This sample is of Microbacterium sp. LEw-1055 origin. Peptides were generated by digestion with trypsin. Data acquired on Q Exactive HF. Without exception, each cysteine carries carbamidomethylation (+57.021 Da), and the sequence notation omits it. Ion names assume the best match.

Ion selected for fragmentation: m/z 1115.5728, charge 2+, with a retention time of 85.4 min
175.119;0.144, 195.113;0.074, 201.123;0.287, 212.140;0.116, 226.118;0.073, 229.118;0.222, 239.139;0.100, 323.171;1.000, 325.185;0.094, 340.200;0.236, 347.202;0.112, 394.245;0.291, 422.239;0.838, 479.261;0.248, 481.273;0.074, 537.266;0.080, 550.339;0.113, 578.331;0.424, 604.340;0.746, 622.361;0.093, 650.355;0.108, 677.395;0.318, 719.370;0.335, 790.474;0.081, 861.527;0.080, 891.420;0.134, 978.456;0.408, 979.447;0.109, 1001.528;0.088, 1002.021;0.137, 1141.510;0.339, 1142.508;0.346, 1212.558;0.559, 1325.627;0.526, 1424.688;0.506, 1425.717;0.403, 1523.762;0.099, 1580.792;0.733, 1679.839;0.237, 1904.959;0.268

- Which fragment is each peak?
  175.119 → y1 +R
347.202 → y3 +TA
604.340 → y5 +KE
719.370 → y6 +D
891.420 → y8 +GD
978.456 → y9 +S
1141.510 → y10 +Y
1212.558 → y11 +A
1325.627 → y12 +L
1424.688 → y13 +V
1523.762 → y14 +V
1580.792 → y15 +G
1679.839 → y16 +V
1904.959 → y18 +PQ
1001.528 → y19++ +P
229.118 → b2 +DL
650.355 → b6
201.123 → a2
195.113 → internal PP
226.118 → internal PQ
323.171 → internal PPQ
325.185 → internal PQV
422.239 → internal PPQV
479.261 → internal PPQVG
481.273 → internal PQVGV
578.331 → internal PPQVGV
1002.021 → y19++ isotope
1142.508 → y10 isotope

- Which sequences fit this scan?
  DLPPQVGVVLAYSGDDKETAR (prob. 99%)

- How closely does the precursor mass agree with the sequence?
  Theory gives m/z 1115.5711; the error is then +1.5 ppm.